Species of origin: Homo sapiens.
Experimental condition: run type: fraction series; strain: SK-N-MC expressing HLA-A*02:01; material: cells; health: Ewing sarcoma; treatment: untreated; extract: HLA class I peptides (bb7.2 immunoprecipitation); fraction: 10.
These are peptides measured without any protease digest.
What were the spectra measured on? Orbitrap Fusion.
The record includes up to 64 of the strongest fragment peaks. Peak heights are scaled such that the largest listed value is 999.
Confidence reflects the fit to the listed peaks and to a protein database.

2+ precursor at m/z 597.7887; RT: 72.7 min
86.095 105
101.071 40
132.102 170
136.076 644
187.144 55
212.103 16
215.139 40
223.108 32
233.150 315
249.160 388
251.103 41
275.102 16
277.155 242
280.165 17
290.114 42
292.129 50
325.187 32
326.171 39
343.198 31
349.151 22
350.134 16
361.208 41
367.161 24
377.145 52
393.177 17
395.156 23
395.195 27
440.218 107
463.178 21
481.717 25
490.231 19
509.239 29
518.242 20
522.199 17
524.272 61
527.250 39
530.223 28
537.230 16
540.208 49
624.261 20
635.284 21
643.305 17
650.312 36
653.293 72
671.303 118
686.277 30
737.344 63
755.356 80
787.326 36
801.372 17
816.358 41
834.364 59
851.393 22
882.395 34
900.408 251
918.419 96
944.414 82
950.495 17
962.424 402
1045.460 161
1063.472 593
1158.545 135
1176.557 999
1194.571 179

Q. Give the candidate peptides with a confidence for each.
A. YLYSGSYQTI - confident

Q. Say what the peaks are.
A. L/I immonium (86.095), Q immonium (101.071), y1 (132.102), Y immonium (136.076), y2-H2O (215.139), internal YS-CO (223.108), y2 (233.150), a2 (249.160), internal YS (251.103), b2 (277.155), internal YQ (292.129), y3-H2O (343.198), y3 (361.208), internal YQT (393.177), internal YSGS (395.156), b3 (440.218), b4-H2O (509.239), y4 (524.272), b4 (527.250), a6 (643.305), y6-H2O (650.312), b6-H2O (653.293), b6 (671.303), y7-H2O (737.344), y7 (755.356), b7-H2O (816.358), b7 (834.364), y8-H2O (900.408), y8 (918.419), b8-H2O (944.414), b8 (962.424), b9-H2O (1045.460), b9 (1063.472), prec (1194.571)

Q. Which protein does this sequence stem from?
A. E3 ubiquitin-protein ligase TRAF7 (TRAF7, Q6Q0C0), residues 532 to 541.